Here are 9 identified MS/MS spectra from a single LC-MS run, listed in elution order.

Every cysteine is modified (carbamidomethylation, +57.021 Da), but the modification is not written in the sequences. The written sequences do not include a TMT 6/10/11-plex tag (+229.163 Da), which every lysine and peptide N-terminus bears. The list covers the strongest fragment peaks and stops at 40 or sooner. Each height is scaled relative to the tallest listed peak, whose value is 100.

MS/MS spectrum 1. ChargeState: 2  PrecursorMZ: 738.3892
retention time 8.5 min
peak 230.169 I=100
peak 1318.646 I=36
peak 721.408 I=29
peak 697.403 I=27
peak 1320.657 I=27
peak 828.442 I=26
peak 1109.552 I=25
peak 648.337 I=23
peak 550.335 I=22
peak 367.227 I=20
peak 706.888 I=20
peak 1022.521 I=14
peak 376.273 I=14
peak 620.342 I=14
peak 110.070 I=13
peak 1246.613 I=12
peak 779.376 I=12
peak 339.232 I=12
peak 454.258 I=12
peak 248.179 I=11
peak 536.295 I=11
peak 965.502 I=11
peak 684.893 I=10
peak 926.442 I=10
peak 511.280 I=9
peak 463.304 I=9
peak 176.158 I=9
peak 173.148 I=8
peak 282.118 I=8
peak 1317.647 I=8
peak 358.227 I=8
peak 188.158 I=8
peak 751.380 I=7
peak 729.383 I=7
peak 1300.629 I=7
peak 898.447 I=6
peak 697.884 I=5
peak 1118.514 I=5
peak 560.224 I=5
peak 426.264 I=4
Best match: HSGHMFSSK (prob. 99%)
Modified residues: only the fixed ones | Precursor neutral mass: 1474.764 Da
Marked peaks:
peak 230.169 I=100 [whole tag]
peak 1318.646 I=36 [none]
peak 721.408 I=29 [none]
peak 697.403 I=27 [y4]
peak 1320.657 I=27 [none]
peak 828.442 I=26 [y5]
peak 1109.552 I=25 [y8]
peak 648.337 I=23 [b4]
peak 550.335 I=22 [y3]
peak 367.227 I=20 [b1]
peak 706.888 I=20 [none]
peak 1022.521 I=14 [y7]
peak 376.273 I=14 [y1]
peak 620.342 I=14 [a4]
peak 110.070 I=13 [imm. H]
peak 1246.613 I=12 [none]
peak 779.376 I=12 [b5]
peak 339.232 I=12 [a1]
peak 454.258 I=12 [b2]
peak 248.179 I=11 [none]
peak 536.295 I=11 [none]
peak 965.502 I=11 [y6]
peak 684.893 I=10 [none]
peak 926.442 I=10 [b6]
peak 511.280 I=9 [b3]
peak 463.304 I=9 [y2]
peak 176.158 I=9 [none]
peak 173.148 I=8 [none]
peak 282.118 I=8 [internal-SGH]
peak 1317.647 I=8 [none]
peak 358.227 I=8 [none]
peak 188.158 I=8 [none]
peak 751.380 I=7 [a5]
peak 729.383 I=7 [parent-H2O 2+]
peak 1300.629 I=7 [none]
peak 898.447 I=6 [a6]
peak 697.884 I=5 [none]
peak 1118.514 I=5 [none]
peak 560.224 I=5 [none]
peak 426.264 I=4 [a2]

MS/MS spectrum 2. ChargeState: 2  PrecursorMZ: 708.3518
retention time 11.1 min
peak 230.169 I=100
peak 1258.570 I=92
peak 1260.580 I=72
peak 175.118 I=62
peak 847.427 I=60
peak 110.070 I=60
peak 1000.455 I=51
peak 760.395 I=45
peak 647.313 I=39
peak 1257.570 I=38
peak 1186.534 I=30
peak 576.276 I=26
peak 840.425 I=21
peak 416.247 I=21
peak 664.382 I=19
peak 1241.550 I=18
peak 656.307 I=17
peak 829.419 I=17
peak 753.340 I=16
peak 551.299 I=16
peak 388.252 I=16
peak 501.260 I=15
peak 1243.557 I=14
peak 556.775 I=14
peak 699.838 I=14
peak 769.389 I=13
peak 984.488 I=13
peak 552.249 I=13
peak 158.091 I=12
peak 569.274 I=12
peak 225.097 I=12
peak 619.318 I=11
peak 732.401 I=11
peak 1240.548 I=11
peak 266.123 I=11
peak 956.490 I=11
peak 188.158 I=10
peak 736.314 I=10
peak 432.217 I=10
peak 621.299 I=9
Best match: WCALSHQER (prob. 99%)
Modified residues: only the fixed ones | Precursor neutral mass: 1414.689 Da
Marked peaks:
peak 230.169 I=100 [whole tag]
peak 1258.570 I=92 [none]
peak 1260.580 I=72 [none]
peak 175.118 I=62 [y1]
peak 847.427 I=60 [b5]
peak 110.070 I=60 [imm. H]
peak 1000.455 I=51 [y8]
peak 760.395 I=45 [b4]
peak 647.313 I=39 [b3]
peak 1257.570 I=38 [none]
peak 1186.534 I=30 [none]
peak 576.276 I=26 [b2]
peak 840.425 I=21 [y7]
peak 416.247 I=21 [b1]
peak 664.382 I=19 [none]
peak 1241.550 I=18 [none]
peak 656.307 I=17 [y5]
peak 829.419 I=17 [b5-H2O]
peak 753.340 I=16 [none]
peak 551.299 I=16 [none]
peak 388.252 I=16 [a1]
peak 501.260 I=15 [none]
peak 1243.557 I=14 [none]
peak 556.775 I=14 [b7 2+]
peak 699.838 I=14 [parent-NH3 2+]
peak 769.389 I=13 [y6]
peak 984.488 I=13 [b6]
peak 552.249 I=13 [y4-NH3]
peak 158.091 I=12 [y1-NH3]
peak 569.274 I=12 [y4]
peak 225.097 I=12 [internal-SH]
peak 619.318 I=11 [a3]
peak 732.401 I=11 [a4]
peak 1240.548 I=11 [none]
peak 266.123 I=11 [internal-HQ]
peak 956.490 I=11 [a6]
peak 188.158 I=10 [none]
peak 736.314 I=10 [none]
peak 432.217 I=10 [y3]
peak 621.299 I=9 [b8 2+]

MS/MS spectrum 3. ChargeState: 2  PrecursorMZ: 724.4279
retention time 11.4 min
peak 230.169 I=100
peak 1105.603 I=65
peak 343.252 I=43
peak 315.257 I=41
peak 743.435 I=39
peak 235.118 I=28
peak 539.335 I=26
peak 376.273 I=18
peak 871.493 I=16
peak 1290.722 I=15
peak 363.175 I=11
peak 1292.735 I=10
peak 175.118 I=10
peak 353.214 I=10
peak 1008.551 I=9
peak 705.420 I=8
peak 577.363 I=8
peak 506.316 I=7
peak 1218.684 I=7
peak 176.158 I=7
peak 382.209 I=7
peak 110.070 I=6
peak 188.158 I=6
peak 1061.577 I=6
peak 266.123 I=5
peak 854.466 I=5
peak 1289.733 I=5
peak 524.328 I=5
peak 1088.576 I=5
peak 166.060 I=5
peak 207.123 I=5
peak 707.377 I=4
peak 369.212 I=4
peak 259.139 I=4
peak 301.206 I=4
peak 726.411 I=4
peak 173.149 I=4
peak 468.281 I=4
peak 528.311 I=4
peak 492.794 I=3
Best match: LPHQPVTAVTR (prob. 99%)
Modified residues: only the fixed ones | Precursor neutral mass: 1446.841 Da
Marked peaks:
peak 230.169 I=100 [whole tag]
peak 1105.603 I=65 [y10]
peak 343.252 I=43 [b1]
peak 315.257 I=41 [a1]
peak 743.435 I=39 [y7]
peak 235.118 I=28 [internal-PH]
peak 539.335 I=26 [none]
peak 376.273 I=18 [none]
peak 871.493 I=16 [y8]
peak 1290.722 I=15 [none]
peak 363.175 I=11 [internal-PHQ]
peak 1292.735 I=10 [none]
peak 175.118 I=10 [y1]
peak 353.214 I=10 [none]
peak 1008.551 I=9 [y9]
peak 705.420 I=8 [b4]
peak 577.363 I=8 [b3]
peak 506.316 I=7 [none]
peak 1218.684 I=7 [none]
peak 176.158 I=7 [none]
peak 382.209 I=7 [none]
peak 110.070 I=6 [imm. H]
peak 188.158 I=6 [none]
peak 1061.577 I=6 [none]
peak 266.123 I=5 [internal-HQ]
peak 854.466 I=5 [y8-NH3]
peak 1289.733 I=5 [none]
peak 524.328 I=5 [none]
peak 1088.576 I=5 [y10-NH3]
peak 166.060 I=5 [none]
peak 207.123 I=5 [internal-PH-CO]
peak 707.377 I=4 [none]
peak 369.212 I=4 [internal-PVTA]
peak 259.139 I=4 [y2-NH3]
peak 301.206 I=4 [none]
peak 726.411 I=4 [y7-NH3]
peak 173.149 I=4 [none]
peak 468.281 I=4 [internal-PVTAV]
peak 528.311 I=4 [b8-H2O 2+]
peak 492.794 I=3 [b7-H2O 2+]

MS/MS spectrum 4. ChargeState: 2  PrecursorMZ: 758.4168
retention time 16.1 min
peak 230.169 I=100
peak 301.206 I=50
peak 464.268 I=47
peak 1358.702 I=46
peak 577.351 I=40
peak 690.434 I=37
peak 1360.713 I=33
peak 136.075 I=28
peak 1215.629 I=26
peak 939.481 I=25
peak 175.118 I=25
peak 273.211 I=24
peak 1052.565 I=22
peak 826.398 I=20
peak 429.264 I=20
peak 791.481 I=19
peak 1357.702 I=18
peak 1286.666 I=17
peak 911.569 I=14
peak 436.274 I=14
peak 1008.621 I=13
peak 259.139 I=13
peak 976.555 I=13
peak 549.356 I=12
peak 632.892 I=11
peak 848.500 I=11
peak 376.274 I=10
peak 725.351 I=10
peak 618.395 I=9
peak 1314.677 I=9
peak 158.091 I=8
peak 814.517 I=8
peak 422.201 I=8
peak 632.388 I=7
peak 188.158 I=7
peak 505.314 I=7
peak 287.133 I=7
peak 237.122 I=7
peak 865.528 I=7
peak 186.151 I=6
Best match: AYIITGQTYTR (prob. 99%)
Modified residues: only the fixed ones | Precursor neutral mass: 1514.819 Da
Marked peaks:
peak 230.169 I=100 [whole tag]
peak 301.206 I=50 [b1]
peak 464.268 I=47 [b2]
peak 1358.702 I=46 [none]
peak 577.351 I=40 [b3]
peak 690.434 I=37 [b4]
peak 1360.713 I=33 [none]
peak 136.075 I=28 [imm. Y]
peak 1215.629 I=26 [y10]
peak 939.481 I=25 [y8]
peak 175.118 I=25 [y1]
peak 273.211 I=24 [a1]
peak 1052.565 I=22 [y9]
peak 826.398 I=20 [y7]
peak 429.264 I=20 [none]
peak 791.481 I=19 [b5]
peak 1357.702 I=18 [none]
peak 1286.666 I=17 [none]
peak 911.569 I=14 [none]
peak 436.274 I=14 [a2]
peak 1008.621 I=13 [none]
peak 259.139 I=13 [y2-NH3]
peak 976.555 I=13 [b7]
peak 549.356 I=12 [a3]
peak 632.892 I=11 [none]
peak 848.500 I=11 [b6]
peak 376.274 I=10 [none]
peak 725.351 I=10 [y6]
peak 618.395 I=9 [none]
peak 1314.677 I=9 [none]
peak 158.091 I=8 [y1-NH3]
peak 814.517 I=8 [none]
peak 422.201 I=8 [y3-NH3]
peak 632.388 I=7 [none]
peak 188.158 I=7 [none]
peak 505.314 I=7 [none]
peak 287.133 I=7 [internal-TGQ]
peak 237.122 I=7 [none]
peak 865.528 I=7 [none]
peak 186.151 I=6 [none]

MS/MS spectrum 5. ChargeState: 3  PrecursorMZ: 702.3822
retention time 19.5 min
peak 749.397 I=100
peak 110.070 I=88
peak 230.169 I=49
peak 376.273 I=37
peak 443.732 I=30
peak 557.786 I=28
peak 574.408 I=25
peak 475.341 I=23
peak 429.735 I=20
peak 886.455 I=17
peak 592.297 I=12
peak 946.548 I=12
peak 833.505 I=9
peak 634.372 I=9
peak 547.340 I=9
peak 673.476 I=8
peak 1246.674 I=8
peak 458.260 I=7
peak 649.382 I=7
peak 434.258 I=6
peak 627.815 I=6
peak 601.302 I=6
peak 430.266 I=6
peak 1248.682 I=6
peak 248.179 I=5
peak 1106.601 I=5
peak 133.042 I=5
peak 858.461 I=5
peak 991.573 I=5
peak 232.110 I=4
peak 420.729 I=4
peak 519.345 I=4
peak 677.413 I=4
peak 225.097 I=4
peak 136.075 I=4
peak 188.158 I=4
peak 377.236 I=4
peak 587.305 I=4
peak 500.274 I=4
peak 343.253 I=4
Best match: FGISDHIDSACVVVK (prob. 99%)
Modified residues: only the fixed ones | Precursor neutral mass: 2104.125 Da
Marked peaks:
peak 749.397 I=100 [b5]
peak 110.070 I=88 [imm. H]
peak 230.169 I=49 [whole tag]
peak 376.273 I=37 [y1]
peak 443.732 I=30 [b6 2+]
peak 557.786 I=28 [b8 2+]
peak 574.408 I=25 [y3]
peak 475.341 I=23 [y2]
peak 429.735 I=20 [none]
peak 886.455 I=17 [b6]
peak 592.297 I=12 [b9-H2O 2+]
peak 946.548 I=12 [none]
peak 833.505 I=9 [y5]
peak 634.372 I=9 [b4]
peak 547.340 I=9 [b3]
peak 673.476 I=8 [y4]
peak 1246.674 I=8 [none]
peak 458.260 I=7 [none]
peak 649.382 I=7 [none]
peak 434.258 I=6 [b2]
peak 627.815 I=6 [b10-H2O 2+]
peak 601.302 I=6 [b9 2+]
peak 430.266 I=6 [none]
peak 1248.682 I=6 [none]
peak 248.179 I=5 [none]
peak 1106.601 I=5 [y8]
peak 133.042 I=5 [imm. C(cam)]
peak 858.461 I=5 [a6]
peak 991.573 I=5 [y7]
peak 232.110 I=4 [none]
peak 420.729 I=4 [none]
peak 519.345 I=4 [a3]
peak 677.413 I=4 [none]
peak 225.097 I=4 [none]
peak 136.075 I=4 [none]
peak 188.158 I=4 [none]
peak 377.236 I=4 [b1]
peak 587.305 I=4 [none]
peak 500.274 I=4 [b7 2+]
peak 343.253 I=4 [none]

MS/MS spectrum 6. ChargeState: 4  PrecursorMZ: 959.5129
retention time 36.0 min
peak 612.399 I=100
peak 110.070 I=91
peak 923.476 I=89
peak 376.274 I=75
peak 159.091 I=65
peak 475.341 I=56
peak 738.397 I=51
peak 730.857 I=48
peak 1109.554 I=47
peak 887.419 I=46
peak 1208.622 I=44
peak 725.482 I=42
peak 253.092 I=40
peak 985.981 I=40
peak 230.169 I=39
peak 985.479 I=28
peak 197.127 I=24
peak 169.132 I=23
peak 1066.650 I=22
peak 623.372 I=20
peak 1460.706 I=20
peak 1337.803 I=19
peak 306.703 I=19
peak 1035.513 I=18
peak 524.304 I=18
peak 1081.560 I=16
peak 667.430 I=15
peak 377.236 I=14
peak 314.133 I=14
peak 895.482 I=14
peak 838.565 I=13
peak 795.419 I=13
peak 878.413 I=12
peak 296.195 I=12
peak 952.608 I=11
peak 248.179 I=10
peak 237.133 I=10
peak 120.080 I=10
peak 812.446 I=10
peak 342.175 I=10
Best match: FFVDGQWVHDPSEPVVTSQLGTINNLIHVK (prob. 99%)
Modified residues: only the fixed ones | Precursor neutral mass: 3834.022 Da
Marked peaks:
peak 612.399 I=100 [y3]
peak 110.070 I=91 [imm. H]
peak 923.476 I=89 [b6]
peak 376.274 I=75 [y1]
peak 159.091 I=65 [imm. W]
peak 475.341 I=56 [y2]
peak 738.397 I=51 [b4]
peak 730.857 I=48 [b10 2+]
peak 1109.554 I=47 [b7]
peak 887.419 I=46 [b13 2+]
peak 1208.622 I=44 [b8]
peak 725.482 I=42 [y4]
peak 253.092 I=40 [internal-HD]
peak 985.981 I=40 [b15 2+ iso1]
peak 230.169 I=39 [whole tag]
peak 985.479 I=28 [b15 2+]
peak 197.127 I=24 [internal-PV]
peak 169.132 I=23 [internal-PV-CO]
peak 1066.650 I=22 [y7]
peak 623.372 I=20 [b3]
peak 1460.706 I=20 [b10]
peak 1337.803 I=19 [y10]
peak 306.703 I=19 [y3 2+]
peak 1035.513 I=18 [none]
peak 524.304 I=18 [b2]
peak 1081.560 I=16 [a7]
peak 667.430 I=15 [none]
peak 377.236 I=14 [b1]
peak 314.133 I=14 [internal-PSE]
peak 895.482 I=14 [a6]
peak 838.565 I=13 [y5]
peak 795.419 I=13 [b5]
peak 878.413 I=12 [b13-H2O 2+]
peak 296.195 I=12 [internal-PVV]
peak 952.608 I=11 [y6]
peak 248.179 I=10 [none]
peak 237.133 I=10 [internal-VH]
peak 120.080 I=10 [imm. F]
peak 812.446 I=10 [none]
peak 342.175 I=10 [internal-INN]

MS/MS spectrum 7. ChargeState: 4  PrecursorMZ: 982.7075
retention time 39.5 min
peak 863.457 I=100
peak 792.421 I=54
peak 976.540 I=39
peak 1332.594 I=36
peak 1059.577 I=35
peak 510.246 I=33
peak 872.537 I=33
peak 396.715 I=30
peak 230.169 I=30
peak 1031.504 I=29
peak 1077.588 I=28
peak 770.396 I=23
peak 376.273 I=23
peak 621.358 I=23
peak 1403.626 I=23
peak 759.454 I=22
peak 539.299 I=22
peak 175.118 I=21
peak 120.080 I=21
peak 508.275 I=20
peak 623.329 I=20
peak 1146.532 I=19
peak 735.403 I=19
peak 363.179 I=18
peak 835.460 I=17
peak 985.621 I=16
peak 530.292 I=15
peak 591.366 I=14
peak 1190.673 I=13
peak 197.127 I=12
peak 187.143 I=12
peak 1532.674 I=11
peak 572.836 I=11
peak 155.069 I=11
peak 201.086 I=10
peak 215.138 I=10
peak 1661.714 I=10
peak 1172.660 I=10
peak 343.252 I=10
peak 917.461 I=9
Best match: FMLNGALTIGTMDGANVEMAEEAGEDNFFIFGMR (prob. 99%)
Modified residues: only the fixed ones | Precursor neutral mass: 3926.801 Da
Marked peaks:
peak 863.457 I=100 [b6]
peak 792.421 I=54 [b5]
peak 976.540 I=39 [b7]
peak 1332.594 I=36 [y11]
peak 1059.577 I=35 [b8-H2O]
peak 510.246 I=33 [y4]
peak 872.537 I=33 [none]
peak 396.715 I=30 [none]
peak 230.169 I=30 [whole tag]
peak 1031.504 I=29 [y8]
peak 1077.588 I=28 [b8]
peak 770.396 I=23 [y6]
peak 376.273 I=23 [none]
peak 621.358 I=23 [b3]
peak 1403.626 I=23 [y12]
peak 759.454 I=22 [none]
peak 539.299 I=22 [none]
peak 175.118 I=21 [y1]
peak 120.080 I=21 [imm. F]
peak 508.275 I=20 [b2]
peak 623.329 I=20 [y5]
peak 1146.532 I=19 [y9]
peak 735.403 I=19 [b4]
peak 363.179 I=18 [y3]
peak 835.460 I=17 [a6]
peak 985.621 I=16 [none]
peak 530.292 I=15 [none]
peak 591.366 I=14 [none]
peak 1190.673 I=13 [b9]
peak 197.127 I=12 [internal-LT-H2O]
peak 187.143 I=12 [internal-LT-CO]
peak 1532.674 I=11 [y13]
peak 572.836 I=11 [none]
peak 155.069 I=11 [none]
peak 201.086 I=10 [internal-AE]
peak 215.138 I=10 [internal-LT]
peak 1661.714 I=10 [y14]
peak 1172.660 I=10 [b9-H2O]
peak 343.252 I=10 [none]
peak 917.461 I=9 [y7]

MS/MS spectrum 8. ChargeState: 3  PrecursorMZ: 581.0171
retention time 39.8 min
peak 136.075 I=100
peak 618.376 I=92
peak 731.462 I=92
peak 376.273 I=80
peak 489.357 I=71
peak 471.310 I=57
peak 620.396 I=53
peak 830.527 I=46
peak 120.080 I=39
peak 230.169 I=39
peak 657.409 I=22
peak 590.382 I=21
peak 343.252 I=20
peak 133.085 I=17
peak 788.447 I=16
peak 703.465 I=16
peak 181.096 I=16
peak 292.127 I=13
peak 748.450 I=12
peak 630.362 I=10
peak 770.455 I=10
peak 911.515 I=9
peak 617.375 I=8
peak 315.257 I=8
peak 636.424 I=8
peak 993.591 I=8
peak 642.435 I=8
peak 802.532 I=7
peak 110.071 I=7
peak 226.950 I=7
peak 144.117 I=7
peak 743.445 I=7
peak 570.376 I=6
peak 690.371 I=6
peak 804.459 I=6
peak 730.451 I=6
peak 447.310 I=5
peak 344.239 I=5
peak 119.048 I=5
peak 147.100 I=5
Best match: IQFLVYQMLK (prob. 99%)
Modified residues: only the fixed ones | Precursor neutral mass: 1740.029 Da
Marked peaks:
peak 136.075 I=100 [imm. Y]
peak 618.376 I=92 [b3]
peak 731.462 I=92 [b4]
peak 376.273 I=80 [y1]
peak 489.357 I=71 [y2]
peak 471.310 I=57 [b2]
peak 620.396 I=53 [y3]
peak 830.527 I=46 [b5]
peak 120.080 I=39 [imm. F]
peak 230.169 I=39 [whole tag]
peak 657.409 I=22 [none]
peak 590.382 I=21 [a3]
peak 343.252 I=20 [b1]
peak 133.085 I=17 [none]
peak 788.447 I=16 [none]
peak 703.465 I=16 [a4]
peak 181.096 I=16 [none]
peak 292.127 I=13 [internal-YQ]
peak 748.450 I=12 [y4]
peak 630.362 I=10 [none]
peak 770.455 I=10 [none]
peak 911.515 I=9 [y5]
peak 617.375 I=8 [none]
peak 315.257 I=8 [a1]
peak 636.424 I=8 [none]
peak 993.591 I=8 [b6]
peak 642.435 I=8 [none]
peak 802.532 I=7 [a5]
peak 110.071 I=7 [none]
peak 226.950 I=7 [none]
peak 144.117 I=7 [none]
peak 743.445 I=7 [none]
peak 570.376 I=6 [none]
peak 690.371 I=6 [none]
peak 804.459 I=6 [none]
peak 730.451 I=6 [none]
peak 447.310 I=5 [none]
peak 344.239 I=5 [none]
peak 119.048 I=5 [none]
peak 147.100 I=5 [none]

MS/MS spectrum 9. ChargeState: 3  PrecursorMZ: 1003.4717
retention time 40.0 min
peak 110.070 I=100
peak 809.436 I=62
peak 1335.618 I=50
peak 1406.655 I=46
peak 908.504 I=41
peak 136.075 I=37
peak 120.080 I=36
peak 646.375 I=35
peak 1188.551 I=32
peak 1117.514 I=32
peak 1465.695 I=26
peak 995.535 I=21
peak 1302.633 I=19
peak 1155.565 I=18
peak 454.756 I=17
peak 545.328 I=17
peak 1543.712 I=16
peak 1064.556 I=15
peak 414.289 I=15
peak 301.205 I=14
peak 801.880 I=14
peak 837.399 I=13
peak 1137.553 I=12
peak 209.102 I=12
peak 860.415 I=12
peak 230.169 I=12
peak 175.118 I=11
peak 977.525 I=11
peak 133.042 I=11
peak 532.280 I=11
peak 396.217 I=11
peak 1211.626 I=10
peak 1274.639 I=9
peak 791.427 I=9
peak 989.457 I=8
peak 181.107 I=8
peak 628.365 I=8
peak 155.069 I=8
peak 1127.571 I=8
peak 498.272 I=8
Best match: AIMTYVSCFYHAFAGAEQAETAANR (prob. 99%)
Modified residues: only the fixed ones | Precursor neutral mass: 3007.393 Da
Marked peaks:
peak 110.070 I=100 [imm. H]
peak 809.436 I=62 [b5]
peak 1335.618 I=50 [y13]
peak 1406.655 I=46 [y14]
peak 908.504 I=41 [b6]
peak 136.075 I=37 [imm. Y]
peak 120.080 I=36 [imm. F]
peak 646.375 I=35 [b4]
peak 1188.551 I=32 [y12]
peak 1117.514 I=32 [y11]
peak 1465.695 I=26 [b10]
peak 995.535 I=21 [b7]
peak 1302.633 I=19 [b9]
peak 1155.565 I=18 [b8]
peak 454.756 I=17 [none]
peak 545.328 I=17 [b3]
peak 1543.712 I=16 [y15]
peak 1064.556 I=15 [none]
peak 414.289 I=15 [b2]
peak 301.205 I=14 [b1]
peak 801.880 I=14 [b11 2+]
peak 837.399 I=13 [b12 2+]
peak 1137.553 I=12 [b8-H2O]
peak 209.102 I=12 [internal-HA]
peak 860.415 I=12 [y8]
peak 230.169 I=12 [whole tag]
peak 175.118 I=11 [y1]
peak 977.525 I=11 [b7-H2O]
peak 133.042 I=11 [imm. C(cam)]
peak 532.280 I=11 [y5]
peak 396.217 I=11 [none]
peak 1211.626 I=10 [none]
peak 1274.639 I=9 [a9]
peak 791.427 I=9 [b5-H2O]
peak 989.457 I=8 [y9]
peak 181.107 I=8 [internal-HA-CO]
peak 628.365 I=8 [b4-H2O]
peak 155.069 I=8 [none]
peak 1127.571 I=8 [a8]
peak 498.272 I=8 [none]

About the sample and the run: Digestion was done with trypsin. These are HCD spectra.